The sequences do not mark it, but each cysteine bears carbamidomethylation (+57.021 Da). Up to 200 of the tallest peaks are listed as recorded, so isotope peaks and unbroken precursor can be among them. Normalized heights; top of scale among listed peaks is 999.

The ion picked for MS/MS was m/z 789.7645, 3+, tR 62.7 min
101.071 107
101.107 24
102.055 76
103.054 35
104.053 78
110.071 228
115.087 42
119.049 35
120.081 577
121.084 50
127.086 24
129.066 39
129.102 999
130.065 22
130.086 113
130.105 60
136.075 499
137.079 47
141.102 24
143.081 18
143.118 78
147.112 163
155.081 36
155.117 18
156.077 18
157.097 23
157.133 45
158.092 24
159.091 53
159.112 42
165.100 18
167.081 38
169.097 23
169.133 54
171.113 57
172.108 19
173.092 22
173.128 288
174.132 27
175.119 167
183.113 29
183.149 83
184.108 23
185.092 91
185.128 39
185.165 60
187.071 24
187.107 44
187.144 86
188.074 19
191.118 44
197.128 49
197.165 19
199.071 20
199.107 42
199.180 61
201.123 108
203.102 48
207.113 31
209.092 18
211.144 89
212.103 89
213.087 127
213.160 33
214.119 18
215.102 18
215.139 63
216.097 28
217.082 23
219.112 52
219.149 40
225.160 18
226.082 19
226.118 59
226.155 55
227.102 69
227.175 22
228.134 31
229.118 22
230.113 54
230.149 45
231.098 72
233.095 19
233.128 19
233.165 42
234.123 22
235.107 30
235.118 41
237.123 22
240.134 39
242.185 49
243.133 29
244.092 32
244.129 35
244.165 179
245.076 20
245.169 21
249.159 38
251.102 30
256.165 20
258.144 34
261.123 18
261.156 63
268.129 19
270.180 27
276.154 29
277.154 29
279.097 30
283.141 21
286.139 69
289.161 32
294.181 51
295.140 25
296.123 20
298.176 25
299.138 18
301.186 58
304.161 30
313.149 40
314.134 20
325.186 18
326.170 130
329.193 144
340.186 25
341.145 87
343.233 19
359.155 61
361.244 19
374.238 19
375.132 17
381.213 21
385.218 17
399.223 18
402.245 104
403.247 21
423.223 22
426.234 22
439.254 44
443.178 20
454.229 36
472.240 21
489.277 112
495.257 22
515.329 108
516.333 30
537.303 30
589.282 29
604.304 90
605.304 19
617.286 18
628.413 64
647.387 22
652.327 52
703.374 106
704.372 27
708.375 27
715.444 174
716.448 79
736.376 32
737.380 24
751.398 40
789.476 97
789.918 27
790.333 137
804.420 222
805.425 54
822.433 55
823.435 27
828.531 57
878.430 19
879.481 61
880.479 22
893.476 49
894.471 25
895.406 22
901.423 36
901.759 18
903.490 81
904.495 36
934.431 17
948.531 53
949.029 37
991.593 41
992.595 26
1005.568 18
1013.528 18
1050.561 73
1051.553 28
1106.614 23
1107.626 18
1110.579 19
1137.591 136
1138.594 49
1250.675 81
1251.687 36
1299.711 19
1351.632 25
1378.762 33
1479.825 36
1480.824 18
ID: GATEITTTITKLSFVTVDSNLR (very strong)
Chemical formula: C103H175N27O36
Calculated monoisotopic mass: 2366.2693 Da
Bonds covered: 16 of 21
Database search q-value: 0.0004
Protein's organism: Bos taurus
Order not fixed by the main ion series: G1-A2, T6-I9, N20-L21
Explained peaks:
- 101.071: a2
- 101.107: imm(K)
- 102.055: imm(E)
- 120.081: imm(F)
- 121.084: imm(F) isotope
- 129.066: b2
- 158.092: y1-NH3
- 175.119: y1
- 212.103: b3-H2O
- 230.113: b3
- 341.145: b4-H2O
- 343.233: internal-ITK
- 359.155: b4
- 385.218: y3-NH3
- 402.245: y3
- 403.247: y3 isotope
- 454.229: b5-H2O
- 472.240: b5
- 489.277: y4
- 604.304: y5
- 605.304: y5 isotope
- 703.374: y6
- 704.372: y6 isotope
- 804.420: y7
- 805.425: y7 isotope
- 903.490: y8
- 904.495: y8 isotope
- 948.531: y17^2
- 949.029: y17^2 isotope
- 1050.561: y9
- 1137.591: y10
- 1138.594: y10 isotope
- 1250.675: y11
- 1251.687: y11 isotope
- 1299.711: b13-H2O
- 1378.762: y12
- 1479.825: y13
- 1480.824: y13 isotope

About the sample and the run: Species listed for the study: Homo sapiens and Mycobacterium tuberculosis H37Rv. Experimental condition: material: exhaled breath condensate; extract: total protein, trypsin digest. Protease used: trypsin. Spectrometer: Q Exactive HF-X.